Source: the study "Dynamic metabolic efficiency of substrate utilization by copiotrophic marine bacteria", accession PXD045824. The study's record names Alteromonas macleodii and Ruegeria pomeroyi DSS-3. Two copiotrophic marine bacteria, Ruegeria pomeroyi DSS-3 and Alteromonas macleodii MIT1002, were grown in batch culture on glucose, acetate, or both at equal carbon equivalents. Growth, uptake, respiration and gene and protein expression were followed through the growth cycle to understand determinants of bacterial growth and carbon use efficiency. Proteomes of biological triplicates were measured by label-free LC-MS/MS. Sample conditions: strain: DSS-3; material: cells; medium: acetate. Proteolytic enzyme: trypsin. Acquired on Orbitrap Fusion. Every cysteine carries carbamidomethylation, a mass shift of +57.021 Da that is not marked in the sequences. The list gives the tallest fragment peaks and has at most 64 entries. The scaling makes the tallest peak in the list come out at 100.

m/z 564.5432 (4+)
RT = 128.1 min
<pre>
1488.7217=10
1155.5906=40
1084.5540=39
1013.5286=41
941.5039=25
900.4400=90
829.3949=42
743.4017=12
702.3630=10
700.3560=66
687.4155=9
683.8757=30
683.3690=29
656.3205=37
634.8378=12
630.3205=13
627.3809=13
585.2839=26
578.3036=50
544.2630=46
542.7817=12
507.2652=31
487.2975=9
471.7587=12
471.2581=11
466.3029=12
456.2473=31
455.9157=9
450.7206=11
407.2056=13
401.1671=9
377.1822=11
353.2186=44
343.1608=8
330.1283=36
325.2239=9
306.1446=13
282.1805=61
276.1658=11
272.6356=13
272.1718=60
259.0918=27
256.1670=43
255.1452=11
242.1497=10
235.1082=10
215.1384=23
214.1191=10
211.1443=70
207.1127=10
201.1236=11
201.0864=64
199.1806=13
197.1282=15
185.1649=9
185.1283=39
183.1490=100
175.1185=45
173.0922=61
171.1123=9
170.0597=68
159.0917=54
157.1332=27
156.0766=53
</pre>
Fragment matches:
  175.1185 y1 +R
  276.1658 y2 +T
  407.2056 y3 +M
  544.2630 y4 +H
  272.6356 y4^2
  700.3560 y6 +GV
  829.3949 y7 +E
  900.4400 y8 +A
  450.7206 y8^2
  1013.5286 y9 +L
  507.2652 y9^2
  1084.5540 y10 +A
  542.7817 y10^2
  1155.5906 y11 +A
  578.3036 y11^2
  634.8378 y12^2 +L
  683.3690 y13^2 +P
  455.9157 y13^3
  201.0864 b2 +AE
  330.1283 b3 +E
  585.2839 b6 +IAA
  656.3205 b7 +A
  173.0922 a2
  157.1332 IA-CO internal
  183.1490 PL-CO internal
  185.1283 IA internal
  207.1127 AY-CO internal
  211.1443 PL internal
  214.1191 AAA internal
  235.1082 AY internal
  256.1670 IAA internal
  259.0918 EE internal
  282.1805 APL internal
  306.1446 AAY internal
  353.2186 APLA internal
  377.1822 AAAY internal
  466.3029 PLAAL internal
  683.8757 y13^2 M+1
Match: AEEIAAAYAPLAALAEGVHMTR
Confidence: confident
Next best: n/a
Modifications: none
Elemental formula: C99H159N27O31S
Calculated mass: 2254.1416 Da
Error: +0.9 ppm
Explained intensity: 72%
Backbone bonds with an ion: 16 of 21
From protein: Probable cytosol aminopeptidase (pepA, Q5LQN5)
Protein positions: 160-181
Taxon: Ruegeria pomeroyi
Precursor neutral mass: 2254.144 Da
Residues whose order the peaks leave open: A1-E2, I4-A6, Y8-A9, G17-V18